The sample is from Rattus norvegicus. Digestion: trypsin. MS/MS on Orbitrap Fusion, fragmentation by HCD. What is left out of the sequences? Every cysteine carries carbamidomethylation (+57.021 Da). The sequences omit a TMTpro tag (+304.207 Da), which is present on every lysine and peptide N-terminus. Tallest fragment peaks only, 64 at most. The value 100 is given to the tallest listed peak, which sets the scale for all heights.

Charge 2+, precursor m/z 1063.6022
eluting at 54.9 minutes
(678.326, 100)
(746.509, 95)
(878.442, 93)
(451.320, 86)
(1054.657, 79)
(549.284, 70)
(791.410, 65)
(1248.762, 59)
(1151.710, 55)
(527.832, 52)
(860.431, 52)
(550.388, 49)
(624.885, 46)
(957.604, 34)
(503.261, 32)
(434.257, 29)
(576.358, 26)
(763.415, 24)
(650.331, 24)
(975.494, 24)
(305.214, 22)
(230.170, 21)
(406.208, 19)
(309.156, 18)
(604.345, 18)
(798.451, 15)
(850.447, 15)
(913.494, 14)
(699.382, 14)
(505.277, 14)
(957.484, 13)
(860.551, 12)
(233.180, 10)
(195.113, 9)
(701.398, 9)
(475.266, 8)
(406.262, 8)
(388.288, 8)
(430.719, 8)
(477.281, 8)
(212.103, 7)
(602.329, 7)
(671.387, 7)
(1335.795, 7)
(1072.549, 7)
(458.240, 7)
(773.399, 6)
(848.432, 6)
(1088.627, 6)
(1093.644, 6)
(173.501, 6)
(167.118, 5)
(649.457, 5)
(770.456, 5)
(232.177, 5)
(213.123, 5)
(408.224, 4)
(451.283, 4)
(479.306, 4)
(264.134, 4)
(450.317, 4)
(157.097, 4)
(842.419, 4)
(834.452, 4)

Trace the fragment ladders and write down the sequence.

Precursor m/z = 1063.6022, charge = 2+, neutral mass = 2125.190 Da.

With water plus a proton (19.018) as the starting point, the y ladder from the C-terminus reads:
y1 451.320: +432.302 = K(+304.21)
y2 550.388: +99.068 = V
y3 649.457: +99.069 = V
y4 746.509: +97.052 = P
y5 860.551: +114.042 = N
y6 957.604: +97.053 = P
y7 1054.657: +97.053 = P
y8 1151.710: +97.053 = P
y9 1248.762: +97.052 = P
y10 1335.795: +87.033 = S
From the final y ion to the full peptide (MH+): 790.40 = an unassigned stretch

The b ladder begins at 1.007 (a proton) and is read from the N-terminus:
b1 434.257: +433.250 = E with the terminal +304.21
b2 549.284: +115.027 = D
b3 678.326: +129.042 = E
b4 791.410: +113.084 = L/I
b5 878.442: +87.032 = S
b6 975.494: +97.052 = P
b7 1072.549: +97.055 = P

The sequence assigned to this spectrum is EDEISPPPPNPVVK, and its computed mass is 2125.192 Da. Note that the steps do not separate L from I.

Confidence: high
Peak annotations: 167.118: int PP-CO, 195.113: int PP, 212.103: int PN, 305.214: whole tag, 309.156: int PPN, 406.208: int PPPN, 406.262: a1, 408.224: int PNPV, 434.257: b1, 451.320: y1, 503.261: int PPPPN, 505.277: int PPNPV, 527.832: y7^2, 549.284: b2, 550.388: y2, 576.358: y8^2, 602.329: int PPPNPV, 604.345: int PPNPVV, 624.885: y9^2, 649.457: y3, 650.331: a3, 678.326: b3, 746.509: y4, 763.415: a4, 773.399: b4-H2O, 791.410: b4, 850.447: a5, 860.431: b5-H2O, 860.551: y5, 878.442: b5, 957.484: b6-H2O, 957.604: y6, 975.494: b6, 1054.657: y7, 1072.549: b7, 1151.710: y8, 1248.762: y9, 1335.795: y10